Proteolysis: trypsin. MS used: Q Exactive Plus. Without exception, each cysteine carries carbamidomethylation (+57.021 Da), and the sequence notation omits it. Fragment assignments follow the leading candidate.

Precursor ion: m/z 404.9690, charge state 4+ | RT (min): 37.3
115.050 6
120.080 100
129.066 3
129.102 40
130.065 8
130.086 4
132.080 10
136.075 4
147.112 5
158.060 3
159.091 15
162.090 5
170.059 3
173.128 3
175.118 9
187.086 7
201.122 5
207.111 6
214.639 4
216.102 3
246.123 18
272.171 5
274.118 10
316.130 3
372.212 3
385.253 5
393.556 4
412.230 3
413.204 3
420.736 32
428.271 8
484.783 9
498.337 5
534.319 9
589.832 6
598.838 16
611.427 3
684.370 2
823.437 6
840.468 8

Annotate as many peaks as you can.
120.080,imm(F)
159.091,imm(W)
173.128,int SL-CO
175.118,y1
201.122,int SL
207.111,a2
214.639,y3 2+
246.123,int SW-CO
272.171,y2
274.118,int SW
316.130,int WE
372.212,y6 2+
413.204,int PSLD
420.736,y7 2+
428.271,y3
484.783,y8 2+
534.319,y9 2+
589.832,y10-H2O 2+
598.838,y10 2+
823.437,y7-NH3
840.468,y7

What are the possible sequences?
{"FSWEVKPSLDRPR": 0.99}

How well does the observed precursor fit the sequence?
Calculated m/z 404.9690 implies an error of -0.1 ppm.

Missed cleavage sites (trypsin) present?
No missed cleavages.